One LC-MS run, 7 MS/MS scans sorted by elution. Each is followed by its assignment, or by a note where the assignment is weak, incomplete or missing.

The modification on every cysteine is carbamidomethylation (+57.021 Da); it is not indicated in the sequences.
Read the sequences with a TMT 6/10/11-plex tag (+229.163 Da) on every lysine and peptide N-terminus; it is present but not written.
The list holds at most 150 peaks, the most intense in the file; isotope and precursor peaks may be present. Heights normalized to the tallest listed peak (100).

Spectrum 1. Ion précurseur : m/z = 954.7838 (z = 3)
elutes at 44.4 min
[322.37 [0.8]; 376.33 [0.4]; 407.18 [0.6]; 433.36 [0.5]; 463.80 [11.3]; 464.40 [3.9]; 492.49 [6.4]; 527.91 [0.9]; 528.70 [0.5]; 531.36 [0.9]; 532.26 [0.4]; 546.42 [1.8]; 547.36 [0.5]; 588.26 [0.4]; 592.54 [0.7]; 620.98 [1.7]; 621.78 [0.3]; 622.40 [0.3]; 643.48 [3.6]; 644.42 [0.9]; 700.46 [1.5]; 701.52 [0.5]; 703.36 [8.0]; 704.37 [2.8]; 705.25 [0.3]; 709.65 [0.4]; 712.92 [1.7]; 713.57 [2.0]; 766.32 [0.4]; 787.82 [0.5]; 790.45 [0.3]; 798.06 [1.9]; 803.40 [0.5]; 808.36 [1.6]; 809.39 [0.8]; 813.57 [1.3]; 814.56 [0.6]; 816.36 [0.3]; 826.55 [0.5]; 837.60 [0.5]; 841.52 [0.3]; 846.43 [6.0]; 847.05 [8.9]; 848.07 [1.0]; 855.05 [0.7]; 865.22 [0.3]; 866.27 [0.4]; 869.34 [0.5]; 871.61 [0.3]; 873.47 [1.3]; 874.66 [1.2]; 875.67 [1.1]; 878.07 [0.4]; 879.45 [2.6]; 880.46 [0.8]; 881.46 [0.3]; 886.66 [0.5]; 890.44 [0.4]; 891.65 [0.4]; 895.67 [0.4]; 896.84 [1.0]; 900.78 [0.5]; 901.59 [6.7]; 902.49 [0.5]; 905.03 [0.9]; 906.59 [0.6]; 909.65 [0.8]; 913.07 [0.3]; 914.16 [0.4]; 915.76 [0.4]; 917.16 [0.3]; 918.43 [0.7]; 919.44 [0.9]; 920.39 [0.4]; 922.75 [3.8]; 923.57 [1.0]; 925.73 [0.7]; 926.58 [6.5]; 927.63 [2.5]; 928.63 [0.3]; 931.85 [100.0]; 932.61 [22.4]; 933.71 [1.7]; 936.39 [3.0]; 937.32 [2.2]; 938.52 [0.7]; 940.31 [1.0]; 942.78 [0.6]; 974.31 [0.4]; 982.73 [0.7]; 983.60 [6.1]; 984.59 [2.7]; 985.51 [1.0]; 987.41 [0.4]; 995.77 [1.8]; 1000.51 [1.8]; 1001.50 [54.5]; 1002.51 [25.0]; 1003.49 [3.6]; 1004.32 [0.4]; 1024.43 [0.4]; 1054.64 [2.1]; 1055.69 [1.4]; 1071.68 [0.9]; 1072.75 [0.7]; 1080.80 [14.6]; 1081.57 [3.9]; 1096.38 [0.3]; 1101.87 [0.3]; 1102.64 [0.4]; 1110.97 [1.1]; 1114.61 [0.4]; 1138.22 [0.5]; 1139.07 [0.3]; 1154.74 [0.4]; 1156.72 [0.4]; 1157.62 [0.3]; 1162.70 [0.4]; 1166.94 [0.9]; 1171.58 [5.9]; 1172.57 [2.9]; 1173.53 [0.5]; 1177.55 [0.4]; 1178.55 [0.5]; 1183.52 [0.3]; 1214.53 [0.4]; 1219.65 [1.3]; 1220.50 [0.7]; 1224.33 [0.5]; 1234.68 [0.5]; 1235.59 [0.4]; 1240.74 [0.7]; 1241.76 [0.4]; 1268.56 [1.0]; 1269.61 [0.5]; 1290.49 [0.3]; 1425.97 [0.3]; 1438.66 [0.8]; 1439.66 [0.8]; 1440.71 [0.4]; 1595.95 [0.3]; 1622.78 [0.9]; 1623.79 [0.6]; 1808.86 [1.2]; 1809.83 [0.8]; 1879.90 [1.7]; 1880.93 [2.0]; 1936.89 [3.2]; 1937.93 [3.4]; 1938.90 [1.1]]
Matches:
- GEDGDP[Oxidation]GQP[Oxidation]GPP[Oxidation]GPSGEAGP[Oxidation]P[Oxidation]GPP[Oxidation]GK (likely)
Ion assignments: 643.48 y4, 926.58 y7, 463.80 y7^2+, 983.60 y8, 492.49 y8^2+, 1054.64 y9, 846.43 y16^2+, 931.85 y18^2+, 1080.80 y21^2+, 703.36 b5, 1001.50 b8, 1171.58 b10, 1936.89 b19, 922.75 y18-18^2+, 644.42 y4 13C, 704.37 b5 13C, 927.63 y7 13C, 984.59 y8 13C, 1002.51 b8 13C, 1055.69 y9 13C, 1172.57 b10 13C, 1937.93 b19 13C

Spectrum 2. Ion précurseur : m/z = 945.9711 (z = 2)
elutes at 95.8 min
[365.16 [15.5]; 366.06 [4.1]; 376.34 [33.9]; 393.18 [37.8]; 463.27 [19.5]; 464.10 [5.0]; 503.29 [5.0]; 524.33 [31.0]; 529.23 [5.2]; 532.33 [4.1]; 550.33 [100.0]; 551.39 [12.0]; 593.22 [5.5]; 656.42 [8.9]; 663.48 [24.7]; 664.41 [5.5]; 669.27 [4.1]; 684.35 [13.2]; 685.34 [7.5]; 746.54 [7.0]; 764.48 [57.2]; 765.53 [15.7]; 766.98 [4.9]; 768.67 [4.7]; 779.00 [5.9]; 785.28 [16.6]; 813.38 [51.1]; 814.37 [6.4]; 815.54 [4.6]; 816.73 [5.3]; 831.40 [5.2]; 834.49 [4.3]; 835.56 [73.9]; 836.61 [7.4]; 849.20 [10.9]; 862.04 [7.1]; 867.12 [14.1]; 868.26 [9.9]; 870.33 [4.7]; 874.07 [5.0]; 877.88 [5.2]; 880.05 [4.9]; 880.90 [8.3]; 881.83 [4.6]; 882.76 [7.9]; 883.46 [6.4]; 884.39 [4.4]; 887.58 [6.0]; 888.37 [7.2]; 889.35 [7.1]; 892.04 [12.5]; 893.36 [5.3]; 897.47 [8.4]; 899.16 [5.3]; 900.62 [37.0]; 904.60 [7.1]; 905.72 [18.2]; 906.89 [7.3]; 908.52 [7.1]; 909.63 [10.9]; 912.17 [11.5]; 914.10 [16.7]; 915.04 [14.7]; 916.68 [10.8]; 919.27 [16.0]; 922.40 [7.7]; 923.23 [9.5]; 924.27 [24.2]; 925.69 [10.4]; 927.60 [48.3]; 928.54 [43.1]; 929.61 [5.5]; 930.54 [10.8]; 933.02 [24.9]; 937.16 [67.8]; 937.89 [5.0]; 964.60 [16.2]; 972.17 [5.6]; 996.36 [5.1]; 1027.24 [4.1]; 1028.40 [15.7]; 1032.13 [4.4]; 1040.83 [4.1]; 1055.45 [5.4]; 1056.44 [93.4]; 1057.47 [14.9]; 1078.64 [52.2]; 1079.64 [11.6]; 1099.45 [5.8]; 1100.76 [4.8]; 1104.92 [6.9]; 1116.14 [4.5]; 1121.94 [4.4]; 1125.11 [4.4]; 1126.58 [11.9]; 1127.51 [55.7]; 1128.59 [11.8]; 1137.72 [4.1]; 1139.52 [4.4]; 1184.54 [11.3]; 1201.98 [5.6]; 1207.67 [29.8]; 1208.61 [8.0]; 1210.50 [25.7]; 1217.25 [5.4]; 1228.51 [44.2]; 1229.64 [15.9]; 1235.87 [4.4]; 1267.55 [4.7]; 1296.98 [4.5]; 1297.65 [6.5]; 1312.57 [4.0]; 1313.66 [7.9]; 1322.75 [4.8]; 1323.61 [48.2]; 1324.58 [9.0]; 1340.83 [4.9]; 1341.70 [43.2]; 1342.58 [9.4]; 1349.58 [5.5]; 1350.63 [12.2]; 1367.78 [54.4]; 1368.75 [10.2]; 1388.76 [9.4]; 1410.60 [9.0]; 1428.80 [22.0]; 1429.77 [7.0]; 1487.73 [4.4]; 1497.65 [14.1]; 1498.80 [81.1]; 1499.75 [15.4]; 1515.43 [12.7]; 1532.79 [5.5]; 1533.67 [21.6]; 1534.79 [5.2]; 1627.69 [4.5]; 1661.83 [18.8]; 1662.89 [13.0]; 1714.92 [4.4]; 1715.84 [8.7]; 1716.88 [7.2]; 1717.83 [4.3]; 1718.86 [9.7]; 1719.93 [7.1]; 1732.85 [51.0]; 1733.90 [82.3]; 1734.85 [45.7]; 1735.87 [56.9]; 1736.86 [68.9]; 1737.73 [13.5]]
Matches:
- YMCENQ[Deamidated]ATISSK (very likely)
- YMCEN[Deamidated]QATISSK (long shot)
Positional isomers that this scan does not fully resolve.
Chemical formula: C74[13C]8H133N17[15N]2O27S2
Monoisotopic mass: 1889.9269 Da
Bond coverage: 11 of 11
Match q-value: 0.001
Stretches of unproven order: none
Ion assignments under the best match: 376.34 y1, 463.27 y2, 550.33 y3, 663.48 y4, 764.48 y5, 835.56 y6, 964.60 y7, 1078.64 y8, 1207.67 y9, 1367.78 y10, 1498.80 y11, 393.18 b1, 524.33 b2, 684.35 b3, 813.38 b4, 927.60 b5, 1056.44 b6, 1127.51 b7, 1228.51 b8, 1341.70 b9, 1428.80 b10, 532.33 y3-18, 746.54 y5-18, 1210.50 b8-18, 1323.61 b9-18, 1410.60 b10-18, 1497.65 b11-18, 365.16 a1, 656.42 a3, 1313.66 a9, 1487.73 a11, 937.16 prec-18^2+, 464.10 y2 13C, 551.39 y3 13C, 664.41 y4 13C, 685.34 b3 13C, 765.53 y5 13C, 814.37 b4 13C, 836.61 y6 13C, 1057.47 b6 13C, 1079.64 y8 13C, 1128.59 b7 13C, 1208.61 y9 13C, 1229.64 b8 13C, 1342.58 b9 13C, 1368.75 y10 13C, 1429.77 b10 13C, 1499.75 y11 13C

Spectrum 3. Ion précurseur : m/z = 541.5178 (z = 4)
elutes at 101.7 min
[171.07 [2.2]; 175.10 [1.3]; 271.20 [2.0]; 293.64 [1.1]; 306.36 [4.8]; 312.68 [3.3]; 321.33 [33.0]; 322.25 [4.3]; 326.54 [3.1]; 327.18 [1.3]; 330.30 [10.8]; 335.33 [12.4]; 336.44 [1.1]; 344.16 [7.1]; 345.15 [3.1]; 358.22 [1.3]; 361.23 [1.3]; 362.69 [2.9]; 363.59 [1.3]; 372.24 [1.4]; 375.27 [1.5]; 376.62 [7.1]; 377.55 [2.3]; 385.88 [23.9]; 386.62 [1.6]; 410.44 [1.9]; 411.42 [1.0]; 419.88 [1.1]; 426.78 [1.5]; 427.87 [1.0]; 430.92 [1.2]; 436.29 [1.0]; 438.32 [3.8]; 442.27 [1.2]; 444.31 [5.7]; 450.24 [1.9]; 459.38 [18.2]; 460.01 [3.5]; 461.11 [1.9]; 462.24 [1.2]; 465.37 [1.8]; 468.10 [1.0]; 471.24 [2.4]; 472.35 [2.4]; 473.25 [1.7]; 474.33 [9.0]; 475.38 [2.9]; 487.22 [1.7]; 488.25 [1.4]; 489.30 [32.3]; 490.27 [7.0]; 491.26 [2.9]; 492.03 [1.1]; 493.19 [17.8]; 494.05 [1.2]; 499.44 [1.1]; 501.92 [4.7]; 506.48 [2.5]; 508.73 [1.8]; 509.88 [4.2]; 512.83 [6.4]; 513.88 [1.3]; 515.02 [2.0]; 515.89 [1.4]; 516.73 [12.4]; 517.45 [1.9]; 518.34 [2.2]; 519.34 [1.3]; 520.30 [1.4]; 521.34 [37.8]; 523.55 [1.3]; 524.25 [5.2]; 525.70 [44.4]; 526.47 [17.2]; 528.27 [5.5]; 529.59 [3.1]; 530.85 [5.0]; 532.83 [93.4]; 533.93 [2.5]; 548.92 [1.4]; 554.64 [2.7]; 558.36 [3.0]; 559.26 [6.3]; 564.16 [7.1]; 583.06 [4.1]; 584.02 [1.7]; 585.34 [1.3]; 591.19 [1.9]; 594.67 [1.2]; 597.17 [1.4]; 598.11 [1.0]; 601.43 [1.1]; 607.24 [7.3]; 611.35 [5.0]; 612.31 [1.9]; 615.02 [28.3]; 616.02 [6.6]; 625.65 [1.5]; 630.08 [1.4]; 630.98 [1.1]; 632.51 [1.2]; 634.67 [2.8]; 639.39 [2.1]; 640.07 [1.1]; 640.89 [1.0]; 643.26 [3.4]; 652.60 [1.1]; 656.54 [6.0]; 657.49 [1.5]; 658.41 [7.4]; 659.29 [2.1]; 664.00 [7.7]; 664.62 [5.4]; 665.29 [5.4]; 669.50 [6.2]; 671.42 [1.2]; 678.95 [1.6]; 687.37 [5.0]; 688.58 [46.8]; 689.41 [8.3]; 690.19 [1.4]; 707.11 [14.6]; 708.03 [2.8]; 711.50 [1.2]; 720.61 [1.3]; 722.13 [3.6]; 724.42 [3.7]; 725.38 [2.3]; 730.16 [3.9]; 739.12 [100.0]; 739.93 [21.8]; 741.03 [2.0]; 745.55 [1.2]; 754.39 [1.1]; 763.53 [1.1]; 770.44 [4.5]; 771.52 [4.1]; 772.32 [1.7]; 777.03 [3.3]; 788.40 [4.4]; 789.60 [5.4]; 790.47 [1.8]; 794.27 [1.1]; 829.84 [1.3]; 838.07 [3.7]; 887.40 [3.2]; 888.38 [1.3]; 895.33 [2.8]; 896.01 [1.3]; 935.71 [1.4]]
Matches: no confident match

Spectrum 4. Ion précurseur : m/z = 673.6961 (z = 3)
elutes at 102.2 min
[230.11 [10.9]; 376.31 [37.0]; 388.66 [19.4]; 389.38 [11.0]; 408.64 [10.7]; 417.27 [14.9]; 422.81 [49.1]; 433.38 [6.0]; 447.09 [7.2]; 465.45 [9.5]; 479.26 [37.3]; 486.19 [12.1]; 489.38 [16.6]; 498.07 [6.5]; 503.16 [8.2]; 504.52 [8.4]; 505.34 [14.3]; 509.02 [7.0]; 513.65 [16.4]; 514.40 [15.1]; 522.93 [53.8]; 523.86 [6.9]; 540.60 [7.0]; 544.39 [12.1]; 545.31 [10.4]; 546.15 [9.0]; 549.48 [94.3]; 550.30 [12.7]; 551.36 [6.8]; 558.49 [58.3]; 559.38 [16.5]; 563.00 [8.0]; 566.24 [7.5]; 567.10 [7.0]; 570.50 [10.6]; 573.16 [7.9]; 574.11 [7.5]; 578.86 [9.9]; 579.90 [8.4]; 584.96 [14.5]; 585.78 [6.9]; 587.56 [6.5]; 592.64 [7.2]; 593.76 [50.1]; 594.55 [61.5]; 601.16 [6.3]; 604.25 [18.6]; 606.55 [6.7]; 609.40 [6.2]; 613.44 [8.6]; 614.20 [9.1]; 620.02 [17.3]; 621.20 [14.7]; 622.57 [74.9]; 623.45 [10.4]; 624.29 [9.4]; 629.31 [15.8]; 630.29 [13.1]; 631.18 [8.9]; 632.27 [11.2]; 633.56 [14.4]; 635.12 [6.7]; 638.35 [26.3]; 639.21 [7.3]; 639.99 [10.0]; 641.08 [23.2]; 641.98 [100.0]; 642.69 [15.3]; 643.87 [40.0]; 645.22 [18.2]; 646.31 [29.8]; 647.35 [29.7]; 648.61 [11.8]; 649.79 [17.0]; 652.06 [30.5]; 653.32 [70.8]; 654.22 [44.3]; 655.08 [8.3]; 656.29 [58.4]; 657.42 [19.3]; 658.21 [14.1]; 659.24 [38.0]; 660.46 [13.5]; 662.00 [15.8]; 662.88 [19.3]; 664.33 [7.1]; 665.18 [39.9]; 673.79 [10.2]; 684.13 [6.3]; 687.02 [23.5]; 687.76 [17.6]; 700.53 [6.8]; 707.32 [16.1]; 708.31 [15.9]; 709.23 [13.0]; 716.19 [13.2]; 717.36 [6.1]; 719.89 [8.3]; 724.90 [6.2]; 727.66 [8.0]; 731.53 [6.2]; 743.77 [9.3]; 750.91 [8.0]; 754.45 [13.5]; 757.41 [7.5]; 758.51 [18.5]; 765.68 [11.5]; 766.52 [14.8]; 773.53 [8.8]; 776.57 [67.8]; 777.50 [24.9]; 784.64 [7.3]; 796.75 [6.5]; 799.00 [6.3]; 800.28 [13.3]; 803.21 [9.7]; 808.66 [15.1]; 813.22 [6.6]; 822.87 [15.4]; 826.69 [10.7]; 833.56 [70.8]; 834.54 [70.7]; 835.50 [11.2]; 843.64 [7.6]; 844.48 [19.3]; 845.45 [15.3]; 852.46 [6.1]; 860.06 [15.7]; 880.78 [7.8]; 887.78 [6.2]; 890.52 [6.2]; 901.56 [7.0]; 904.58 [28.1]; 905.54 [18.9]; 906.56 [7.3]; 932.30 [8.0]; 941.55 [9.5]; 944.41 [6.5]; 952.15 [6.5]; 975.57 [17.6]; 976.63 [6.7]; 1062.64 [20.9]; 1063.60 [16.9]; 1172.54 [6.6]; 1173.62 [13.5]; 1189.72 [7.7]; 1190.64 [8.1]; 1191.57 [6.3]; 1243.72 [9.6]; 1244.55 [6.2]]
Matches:
- CTTDHISAAGPW[Trp->Kynurenin]LK (very likely)
Chemical formula: C83[13C]8H145N21[15N]2O26S
Monoisotopic mass: 2018.0661 Da
Bond coverage: 9 of 13
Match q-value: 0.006
Stretches of unproven order: C1-D4, P11-W12
Ion assignments: 376.31 y1, 489.38 y2, 776.57 y4, 833.56 y5, 904.58 y6, 975.57 y7, 1062.64 y8, 707.32 b4, 844.48 b5, 422.81 b5^2+, 479.26 b6^2+, 522.93 b7^2+, 558.49 b8^2+, 593.76 b9^2+, 1243.72 b10, 622.57 b10^2+, 758.51 y4-18, 549.48 b8-18^2+, 777.50 y4 13C, 905.54 y6 13C, 976.63 y7 13C, 1063.60 y8 13C, 1244.55 b10 13C

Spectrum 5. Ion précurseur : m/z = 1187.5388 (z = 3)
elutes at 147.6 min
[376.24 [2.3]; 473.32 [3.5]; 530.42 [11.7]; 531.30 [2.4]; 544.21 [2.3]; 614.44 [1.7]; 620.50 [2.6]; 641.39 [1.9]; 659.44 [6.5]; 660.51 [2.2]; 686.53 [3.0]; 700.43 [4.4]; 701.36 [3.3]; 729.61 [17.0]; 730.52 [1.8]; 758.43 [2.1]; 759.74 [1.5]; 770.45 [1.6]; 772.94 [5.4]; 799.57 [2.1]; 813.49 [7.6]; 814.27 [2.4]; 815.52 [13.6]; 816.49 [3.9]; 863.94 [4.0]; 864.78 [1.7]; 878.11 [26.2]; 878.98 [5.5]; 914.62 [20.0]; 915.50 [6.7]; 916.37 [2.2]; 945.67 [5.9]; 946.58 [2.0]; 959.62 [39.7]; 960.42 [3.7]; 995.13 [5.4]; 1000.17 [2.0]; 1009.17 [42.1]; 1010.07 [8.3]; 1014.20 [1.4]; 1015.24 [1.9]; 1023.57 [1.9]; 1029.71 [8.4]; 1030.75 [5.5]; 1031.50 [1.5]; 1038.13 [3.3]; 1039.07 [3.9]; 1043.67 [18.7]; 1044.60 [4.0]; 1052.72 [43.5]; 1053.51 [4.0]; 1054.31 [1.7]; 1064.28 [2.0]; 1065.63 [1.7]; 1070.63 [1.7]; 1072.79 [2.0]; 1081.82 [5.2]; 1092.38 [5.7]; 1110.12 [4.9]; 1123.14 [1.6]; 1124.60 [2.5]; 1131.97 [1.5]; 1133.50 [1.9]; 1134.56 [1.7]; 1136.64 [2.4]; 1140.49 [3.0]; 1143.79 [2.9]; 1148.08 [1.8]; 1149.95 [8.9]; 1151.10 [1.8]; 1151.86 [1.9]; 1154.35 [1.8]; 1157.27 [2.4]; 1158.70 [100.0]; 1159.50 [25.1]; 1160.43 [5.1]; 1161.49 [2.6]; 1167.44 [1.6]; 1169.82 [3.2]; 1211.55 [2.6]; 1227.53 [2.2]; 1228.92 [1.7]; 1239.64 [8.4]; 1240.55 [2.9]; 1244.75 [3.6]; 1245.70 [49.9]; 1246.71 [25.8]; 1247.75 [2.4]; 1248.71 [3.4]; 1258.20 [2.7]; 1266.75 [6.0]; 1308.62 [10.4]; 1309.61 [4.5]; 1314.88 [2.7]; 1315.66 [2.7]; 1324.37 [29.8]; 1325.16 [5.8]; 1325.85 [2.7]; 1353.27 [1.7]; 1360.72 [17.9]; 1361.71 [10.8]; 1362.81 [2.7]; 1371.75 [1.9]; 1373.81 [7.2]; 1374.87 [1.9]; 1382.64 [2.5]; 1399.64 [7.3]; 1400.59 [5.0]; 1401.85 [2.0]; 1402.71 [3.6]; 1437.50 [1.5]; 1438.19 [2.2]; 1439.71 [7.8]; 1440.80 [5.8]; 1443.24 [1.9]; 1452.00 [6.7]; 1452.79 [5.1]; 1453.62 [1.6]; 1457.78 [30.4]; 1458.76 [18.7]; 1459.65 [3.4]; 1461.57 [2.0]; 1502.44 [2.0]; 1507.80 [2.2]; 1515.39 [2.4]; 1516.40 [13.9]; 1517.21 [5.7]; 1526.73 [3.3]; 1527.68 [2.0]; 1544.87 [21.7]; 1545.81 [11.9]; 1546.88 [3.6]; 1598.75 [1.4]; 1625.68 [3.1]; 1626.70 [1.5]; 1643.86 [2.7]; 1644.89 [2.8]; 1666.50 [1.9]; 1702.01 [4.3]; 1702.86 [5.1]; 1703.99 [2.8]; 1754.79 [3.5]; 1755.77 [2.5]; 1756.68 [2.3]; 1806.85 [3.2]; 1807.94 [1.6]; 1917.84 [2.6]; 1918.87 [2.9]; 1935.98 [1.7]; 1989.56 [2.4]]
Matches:
- REGECCAFCPEEYVSPN[Deamidated]SEDVGVEGPK (very likely)
Chemical formula: C144[13C]8H232N36[15N]2O54S3
Monoisotopic mass: 3559.5947 Da
Bond coverage: 18 of 26
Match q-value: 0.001
Stretches of unproven order: R1-F8, P10-E11
Ion assignments: 376.24 y1, 473.32 y2, 530.42 y3, 659.44 y4, 758.43 y5, 815.52 y6, 914.62 y7, 1029.71 y8, 1158.70 y9, 1245.70 y10, 1360.72 y11, 1457.78 y12, 729.61 y12^2+, 772.94 y13^2+, 1643.86 y14, 1935.98 y16, 1081.82 y18^2+, 1239.64 b8, 1399.64 b9, 1625.68 b11, 1754.79 b12, 878.11 b12^2+, 1917.84 b13, 959.62 b13^2+, 1009.17 b14^2+, 1052.72 b15^2+, 1266.75 b19^2+, 1324.37 b20^2+, 1373.81 b21^2+, 1516.40 b24^2+, 1382.64 b9-17, 1043.67 b15-18^2+, 1149.95 b17-18^2+ or b17-17^2+, 1544.87 y13 or b25^2+, 531.30 y3 13C, 660.51 y4 13C, 816.49 y6 13C, 915.50 y7 13C, 1030.75 y8 13C, 1159.50 y9 13C, 1240.55 b8 13C, 1246.71 y10 13C, 1361.71 y11 13C, 1400.59 b9 13C, 1458.76 y12 13C, 1626.70 b11 13C, 1644.89 y14 13C, 1755.77 b12 13C, 1918.87 b13 13C

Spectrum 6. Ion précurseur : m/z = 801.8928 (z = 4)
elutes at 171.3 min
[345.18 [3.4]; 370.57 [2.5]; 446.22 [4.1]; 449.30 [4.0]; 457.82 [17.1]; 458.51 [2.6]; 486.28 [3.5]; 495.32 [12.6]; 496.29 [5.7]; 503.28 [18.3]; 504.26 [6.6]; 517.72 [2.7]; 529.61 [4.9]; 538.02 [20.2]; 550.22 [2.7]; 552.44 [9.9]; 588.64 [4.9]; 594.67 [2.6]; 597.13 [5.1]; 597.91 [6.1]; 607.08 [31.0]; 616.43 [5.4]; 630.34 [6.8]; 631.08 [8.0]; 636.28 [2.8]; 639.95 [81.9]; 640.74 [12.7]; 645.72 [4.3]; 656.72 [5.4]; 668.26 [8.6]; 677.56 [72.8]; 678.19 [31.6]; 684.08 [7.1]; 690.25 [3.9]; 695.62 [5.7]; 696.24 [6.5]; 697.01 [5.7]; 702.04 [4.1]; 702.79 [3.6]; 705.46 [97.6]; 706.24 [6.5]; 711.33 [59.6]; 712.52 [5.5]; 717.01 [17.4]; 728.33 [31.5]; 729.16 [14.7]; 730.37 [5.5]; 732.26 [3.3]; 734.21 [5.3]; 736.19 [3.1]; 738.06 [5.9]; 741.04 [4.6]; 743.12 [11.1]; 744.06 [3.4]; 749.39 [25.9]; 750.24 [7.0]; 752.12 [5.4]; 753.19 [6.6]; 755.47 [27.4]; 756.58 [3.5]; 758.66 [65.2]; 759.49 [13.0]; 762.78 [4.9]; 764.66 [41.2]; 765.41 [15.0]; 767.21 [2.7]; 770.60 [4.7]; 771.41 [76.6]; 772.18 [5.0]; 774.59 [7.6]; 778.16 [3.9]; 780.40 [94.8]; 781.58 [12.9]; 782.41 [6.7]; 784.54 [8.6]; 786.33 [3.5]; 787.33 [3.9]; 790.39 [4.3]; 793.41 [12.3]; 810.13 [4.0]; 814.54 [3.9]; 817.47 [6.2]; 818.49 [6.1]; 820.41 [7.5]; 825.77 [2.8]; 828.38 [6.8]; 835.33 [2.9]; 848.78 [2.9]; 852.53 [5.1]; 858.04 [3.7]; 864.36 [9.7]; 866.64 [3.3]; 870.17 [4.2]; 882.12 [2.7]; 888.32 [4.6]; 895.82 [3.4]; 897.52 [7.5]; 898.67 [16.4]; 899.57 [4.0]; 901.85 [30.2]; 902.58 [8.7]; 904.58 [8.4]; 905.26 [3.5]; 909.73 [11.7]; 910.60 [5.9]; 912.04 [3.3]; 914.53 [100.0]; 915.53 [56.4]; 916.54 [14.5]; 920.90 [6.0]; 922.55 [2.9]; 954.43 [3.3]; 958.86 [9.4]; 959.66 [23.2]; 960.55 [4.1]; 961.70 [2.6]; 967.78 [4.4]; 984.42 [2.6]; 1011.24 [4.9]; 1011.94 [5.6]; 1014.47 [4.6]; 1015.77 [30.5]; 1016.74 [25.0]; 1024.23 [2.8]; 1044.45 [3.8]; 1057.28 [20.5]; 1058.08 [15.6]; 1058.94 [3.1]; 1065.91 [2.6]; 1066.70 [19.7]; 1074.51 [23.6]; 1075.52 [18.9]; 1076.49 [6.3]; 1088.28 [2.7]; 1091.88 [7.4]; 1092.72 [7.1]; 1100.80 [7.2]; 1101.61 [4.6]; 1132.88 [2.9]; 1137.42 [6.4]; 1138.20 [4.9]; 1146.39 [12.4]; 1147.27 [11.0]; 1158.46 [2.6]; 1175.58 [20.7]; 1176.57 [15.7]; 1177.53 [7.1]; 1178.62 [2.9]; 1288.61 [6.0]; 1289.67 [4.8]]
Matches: none found

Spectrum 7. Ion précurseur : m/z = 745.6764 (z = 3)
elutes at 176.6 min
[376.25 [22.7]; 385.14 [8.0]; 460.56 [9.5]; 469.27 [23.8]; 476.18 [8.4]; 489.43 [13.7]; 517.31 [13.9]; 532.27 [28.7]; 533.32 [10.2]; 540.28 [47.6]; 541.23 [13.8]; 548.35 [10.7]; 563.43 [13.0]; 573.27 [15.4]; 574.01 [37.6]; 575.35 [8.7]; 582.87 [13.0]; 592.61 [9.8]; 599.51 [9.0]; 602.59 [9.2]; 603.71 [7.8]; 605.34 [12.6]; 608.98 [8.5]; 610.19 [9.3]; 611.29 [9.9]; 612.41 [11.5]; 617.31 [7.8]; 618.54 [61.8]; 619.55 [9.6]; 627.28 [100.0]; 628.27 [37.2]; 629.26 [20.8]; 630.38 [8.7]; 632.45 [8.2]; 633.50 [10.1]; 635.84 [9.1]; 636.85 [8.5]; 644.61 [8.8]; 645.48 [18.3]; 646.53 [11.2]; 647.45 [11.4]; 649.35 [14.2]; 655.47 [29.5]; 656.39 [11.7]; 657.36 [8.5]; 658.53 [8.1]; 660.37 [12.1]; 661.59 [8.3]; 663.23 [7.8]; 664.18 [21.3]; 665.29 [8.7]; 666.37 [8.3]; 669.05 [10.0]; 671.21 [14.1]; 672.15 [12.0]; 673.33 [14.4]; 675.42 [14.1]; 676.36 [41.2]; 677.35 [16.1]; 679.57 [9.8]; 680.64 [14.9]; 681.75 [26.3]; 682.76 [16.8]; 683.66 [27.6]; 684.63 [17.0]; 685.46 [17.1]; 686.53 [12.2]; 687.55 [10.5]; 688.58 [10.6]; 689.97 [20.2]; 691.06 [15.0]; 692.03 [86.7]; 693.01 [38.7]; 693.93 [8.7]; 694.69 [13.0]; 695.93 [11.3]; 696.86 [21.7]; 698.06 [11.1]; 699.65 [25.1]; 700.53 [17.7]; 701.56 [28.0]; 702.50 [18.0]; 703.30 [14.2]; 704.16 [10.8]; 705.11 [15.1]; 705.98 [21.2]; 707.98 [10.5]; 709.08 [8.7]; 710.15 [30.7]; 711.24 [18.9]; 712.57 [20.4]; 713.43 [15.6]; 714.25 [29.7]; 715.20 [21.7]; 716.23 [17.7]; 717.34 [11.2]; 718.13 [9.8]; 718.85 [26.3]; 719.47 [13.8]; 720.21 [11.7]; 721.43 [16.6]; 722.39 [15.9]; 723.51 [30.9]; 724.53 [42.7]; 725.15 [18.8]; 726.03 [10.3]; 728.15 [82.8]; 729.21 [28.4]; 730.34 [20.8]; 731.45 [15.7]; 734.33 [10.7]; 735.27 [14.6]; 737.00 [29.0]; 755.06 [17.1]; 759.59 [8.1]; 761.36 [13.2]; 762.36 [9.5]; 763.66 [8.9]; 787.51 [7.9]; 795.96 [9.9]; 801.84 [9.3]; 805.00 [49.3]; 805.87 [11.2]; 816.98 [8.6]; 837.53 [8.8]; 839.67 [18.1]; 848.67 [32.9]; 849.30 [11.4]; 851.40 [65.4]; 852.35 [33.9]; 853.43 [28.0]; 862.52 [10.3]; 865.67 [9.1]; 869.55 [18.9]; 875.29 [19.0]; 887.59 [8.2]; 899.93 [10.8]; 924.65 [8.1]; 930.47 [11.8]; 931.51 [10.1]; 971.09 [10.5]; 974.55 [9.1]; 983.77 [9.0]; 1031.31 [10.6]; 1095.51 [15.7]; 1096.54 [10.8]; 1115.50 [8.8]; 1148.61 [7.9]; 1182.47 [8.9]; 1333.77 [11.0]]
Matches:
- M[Oxidation]EDTEPFSAELLSAM[Dioxidation]MR (long shot)
- M[Oxidation]EDTEPFSAELLSAMM[Dioxidation]R (long shot)
Positional isomers that this scan does not fully resolve.
Ion assignments under the best match: 469.27 y3, 540.28 y4, 627.28 y5, 644.61 y11^2+, 865.67 y15^2+, 851.40 b5, 1095.51 b7, 1182.47 b8, 692.03 b10^2+, 805.00 b12^2+, 848.67 b13^2+, 618.54 b9-18^2+, 541.23 y4 13C, 628.27 y5 13C, 852.35 b5 13C, 1096.54 b7 13C

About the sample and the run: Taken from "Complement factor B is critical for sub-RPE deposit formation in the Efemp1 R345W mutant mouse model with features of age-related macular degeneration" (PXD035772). The sample was obtained from Mus musculus. Whole eyes minus lens; reduction, alkylation, ethanol-chloroform precipitation, trypsin digestion, TMT11 labelling, pooled, high-pH reversed-phase fractionation into 12 fractions, SPS-MS3 on Orbitrap Fusion Lumos. Enzymatic digestion was performed using trypsin. Data were collected with CID fragmentation on Orbitrap Fusion Lumos. Fragment tolerance: 0.5 m/z.